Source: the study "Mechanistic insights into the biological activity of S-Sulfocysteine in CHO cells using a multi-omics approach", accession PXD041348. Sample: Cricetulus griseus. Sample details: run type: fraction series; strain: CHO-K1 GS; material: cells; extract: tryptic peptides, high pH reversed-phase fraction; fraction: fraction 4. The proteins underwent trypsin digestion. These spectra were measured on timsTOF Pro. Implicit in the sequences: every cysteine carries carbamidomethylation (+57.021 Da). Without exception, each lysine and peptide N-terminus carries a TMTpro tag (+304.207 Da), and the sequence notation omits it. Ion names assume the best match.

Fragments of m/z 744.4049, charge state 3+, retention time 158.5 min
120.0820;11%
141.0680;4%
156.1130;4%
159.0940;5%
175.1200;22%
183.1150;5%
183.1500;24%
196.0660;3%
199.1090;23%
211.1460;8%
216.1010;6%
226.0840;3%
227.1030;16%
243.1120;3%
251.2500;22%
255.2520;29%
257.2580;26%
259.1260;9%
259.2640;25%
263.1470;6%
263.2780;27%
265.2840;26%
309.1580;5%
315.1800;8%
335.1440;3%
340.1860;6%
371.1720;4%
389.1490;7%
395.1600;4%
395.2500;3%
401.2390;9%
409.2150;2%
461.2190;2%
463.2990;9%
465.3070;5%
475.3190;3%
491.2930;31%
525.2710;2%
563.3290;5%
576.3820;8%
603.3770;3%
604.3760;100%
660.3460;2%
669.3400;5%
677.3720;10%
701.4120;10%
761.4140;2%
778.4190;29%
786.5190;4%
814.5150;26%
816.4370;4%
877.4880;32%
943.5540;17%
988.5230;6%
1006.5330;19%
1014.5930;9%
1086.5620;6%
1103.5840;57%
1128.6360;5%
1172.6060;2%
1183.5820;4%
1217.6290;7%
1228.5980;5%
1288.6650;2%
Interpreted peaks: 175.1200 y1+ +R, 563.3290 y4+ +QFL, 677.3720 y5+ +N, 778.4190 y6+ +T, 877.4880 y7+ +V, 1006.5330 y8+ +E, 1103.5840 y9+ +P, 1217.6290 y10+ +N, 1288.6650 y11+ +A, 491.2930 b1+ +W, 604.3760 b2+ +L, 814.5150 b4+ +PL, 943.5540 b5+ +E, 1014.5930 b6+ +A, 1128.6360 b7+ +N, 660.3460 y5-NH3+, 988.5230 y8-H2O+, 1086.5620 y9-NH3+, 463.2990 a1+, 576.3820 a2+, 786.5190 a4+, 183.1500 internal LP-CO, 199.1090 internal PE-CO, 211.1460 internal LP, 227.1030 internal PE, 340.1860 internal PLE, 120.0820 F immonium, 159.0940 W immonium
Leading candidate: WLPLEANPEVTNQFLR
Estimated probability: 99%
Matched intensity: 63%; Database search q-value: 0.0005; Source protein: Ubiquitin carboxyl-terminal hydrolase (A0A8C2QH26); Protein positions: 6-21; Precursor neutral mass: 2230.193 Da; Order taken from the database: P3-L4, Q13-L15